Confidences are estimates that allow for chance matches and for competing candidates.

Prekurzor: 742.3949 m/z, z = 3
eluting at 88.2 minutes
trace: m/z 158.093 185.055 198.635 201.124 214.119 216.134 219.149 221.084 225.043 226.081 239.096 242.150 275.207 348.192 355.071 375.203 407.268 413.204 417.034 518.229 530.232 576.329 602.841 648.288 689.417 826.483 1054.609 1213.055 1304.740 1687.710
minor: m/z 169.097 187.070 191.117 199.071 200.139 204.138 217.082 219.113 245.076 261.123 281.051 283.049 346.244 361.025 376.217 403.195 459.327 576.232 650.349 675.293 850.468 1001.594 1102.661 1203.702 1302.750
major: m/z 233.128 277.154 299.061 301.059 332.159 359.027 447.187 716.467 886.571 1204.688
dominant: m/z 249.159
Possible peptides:
1. YIAPYADEVTTDGLGSLIAKK (confidence 99%)
Modified residues: none
Chemical formula: C101H161N23O33
Mass error: +0.1 ppm
Bonds covered: 11 of 20
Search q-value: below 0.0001
Organism: Priestia megaterium
Residues the ladder does not order: Y1-I2, P4-E8, G13-L14, G15-L17
Fragment annotation: y2 275.207 | y3 346.244 | y4 459.327 | y7 716.467 | y9 886.571 | y10 1001.594 | y11 1102.661 | y12 1203.702 | y13 1302.750 | y19^3 650.349 | b2 277.154 | b3 348.192 | a2 249.159 | internal APY 332.159 | internal APYA 403.195 | internal PYAD 447.187 | internal PYADE 576.232 | internal PYADEV 675.293

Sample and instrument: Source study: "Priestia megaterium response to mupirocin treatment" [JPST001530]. Species of origin: Priestia megaterium NBRC 15308 = ATCC 14581. Sample conditions: strain: NBRC 15308 (ATCC 14581). The enzyme used for digestion was trypsin. Spectrometer: Q Exactive.